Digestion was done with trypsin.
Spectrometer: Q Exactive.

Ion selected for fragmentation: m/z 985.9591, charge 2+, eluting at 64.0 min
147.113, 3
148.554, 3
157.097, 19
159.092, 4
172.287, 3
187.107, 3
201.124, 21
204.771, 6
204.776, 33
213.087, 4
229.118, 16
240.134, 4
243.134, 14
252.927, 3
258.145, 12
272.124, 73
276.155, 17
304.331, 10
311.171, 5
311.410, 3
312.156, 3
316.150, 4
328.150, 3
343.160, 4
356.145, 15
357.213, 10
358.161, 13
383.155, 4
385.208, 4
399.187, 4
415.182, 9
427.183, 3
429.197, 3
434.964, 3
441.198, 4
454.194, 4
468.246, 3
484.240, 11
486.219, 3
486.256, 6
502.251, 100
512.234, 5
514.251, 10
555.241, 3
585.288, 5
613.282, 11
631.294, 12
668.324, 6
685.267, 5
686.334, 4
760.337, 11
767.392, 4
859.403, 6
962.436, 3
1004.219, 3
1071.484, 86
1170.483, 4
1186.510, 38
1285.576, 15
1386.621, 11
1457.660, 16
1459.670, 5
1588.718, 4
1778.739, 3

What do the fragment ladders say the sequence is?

The precursor at m/z 985.9591 with charge 2+ has a neutral mass of 1969.904 Da.

With water plus a proton (19.018) as the starting point, the y ladder from the C-terminus reads:
y1 147.113: +128.095 = K
y2 276.155: +129.042 = E
y4 502.251: +226.096 = a gap that could be E + P
y5 631.294: +129.043 = E
y6 760.337: +129.043 = E
y7 859.403: +99.066 = V
y9 1071.484: +212.081 = a gap that could be D + P
y10 1186.510: +115.026 = D
y11 1285.576: +99.066 = V
y12 1386.621: +101.045 = T
y13 1457.660: +71.039 = A
Going from the last y ion to the whole peptide (MH+): 513.25 = residues left unassigned

In the b series, reading runs from the N-terminus and begins at a proton (1.007):
b(n) 157.097: +156.090 = a gap that could be R, or G + V
b(n) 272.124: +115.027 = D
b(n) 385.208: +113.084 = L/I
b(n) 514.251: +129.043 = E
b(n) 585.288: +71.037 = A
b(n) 686.334: +101.046 = T

What the steps support is (156.090 Da)DLEATVD(212.081 Da)VEE(226.096 Da)EK; they leave the rest open. L stands for leucine or isoleucine, which have the same mass.

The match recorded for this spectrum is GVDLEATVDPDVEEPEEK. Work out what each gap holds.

- GV: calculated 156.090, observed 156.090
- PD: calculated 212.080, observed 212.081
- PE: calculated 226.095, observed 226.096
Peptide mass: 1969.900 Da (calculated).

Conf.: 0.99
Explained peaks:
147.113,y1
157.097,b2
201.124,int TV
213.087,int DP
229.118,int DL
243.134,int LE
258.145,y2-H2O
272.124,b3
276.155,y2
312.156,int VDP
316.150,int TVD
356.145,int EEP
357.213,a4
358.161,int DLE
385.208,b4
427.183,int VDPD
429.197,int DLEA
441.198,int PDVE
484.240,y4-H2O
486.256,a5
502.251,y4
514.251,b5
585.288,b6
613.282,y5-H2O
631.294,y5
668.324,b7-H2O
686.334,b7
760.337,y6
767.392,b8-H2O
859.403,y7
1071.484,y9
1186.510,y10
1285.576,y11
1386.621,y12
1457.660,y13